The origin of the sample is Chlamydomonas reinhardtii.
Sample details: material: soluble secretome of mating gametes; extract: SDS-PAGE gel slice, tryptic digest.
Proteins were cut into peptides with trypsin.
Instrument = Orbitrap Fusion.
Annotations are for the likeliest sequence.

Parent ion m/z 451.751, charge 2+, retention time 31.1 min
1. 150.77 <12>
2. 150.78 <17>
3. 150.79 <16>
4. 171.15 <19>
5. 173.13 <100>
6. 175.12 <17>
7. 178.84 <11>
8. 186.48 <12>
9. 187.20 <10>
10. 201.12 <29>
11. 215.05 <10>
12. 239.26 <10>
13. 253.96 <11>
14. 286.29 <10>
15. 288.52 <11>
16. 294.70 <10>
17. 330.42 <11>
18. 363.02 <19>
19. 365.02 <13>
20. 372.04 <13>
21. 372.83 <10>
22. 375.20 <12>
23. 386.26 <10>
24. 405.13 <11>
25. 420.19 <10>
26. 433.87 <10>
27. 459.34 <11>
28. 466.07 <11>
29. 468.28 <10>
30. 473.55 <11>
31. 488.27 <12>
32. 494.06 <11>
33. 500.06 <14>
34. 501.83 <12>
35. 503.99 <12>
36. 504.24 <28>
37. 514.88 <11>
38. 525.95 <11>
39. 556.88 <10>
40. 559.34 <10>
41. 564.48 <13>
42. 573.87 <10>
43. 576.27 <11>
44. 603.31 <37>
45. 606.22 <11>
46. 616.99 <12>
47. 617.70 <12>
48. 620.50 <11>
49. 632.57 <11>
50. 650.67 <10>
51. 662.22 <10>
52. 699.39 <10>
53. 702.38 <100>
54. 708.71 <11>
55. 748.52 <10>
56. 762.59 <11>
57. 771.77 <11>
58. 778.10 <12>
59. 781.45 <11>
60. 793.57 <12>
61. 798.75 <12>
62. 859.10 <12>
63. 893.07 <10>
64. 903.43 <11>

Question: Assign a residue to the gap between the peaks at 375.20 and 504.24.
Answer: Observed 129.04, residue mass 129.04, matched to glutamate (E).

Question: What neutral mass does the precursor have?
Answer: M = (m/z − 1.00728) × 2 = 901.487 Da.

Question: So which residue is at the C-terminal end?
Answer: It is arginine (R).

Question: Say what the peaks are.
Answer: 175.12 is y1 +R, 375.20 is y3 +AE, 504.24 is y4 +E, 603.31 is y5 +V, 702.38 is y6 +V, 201.12 is b2 +TV, 173.13 is a2

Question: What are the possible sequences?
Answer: TVVVEAER 99%

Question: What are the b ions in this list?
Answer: b2.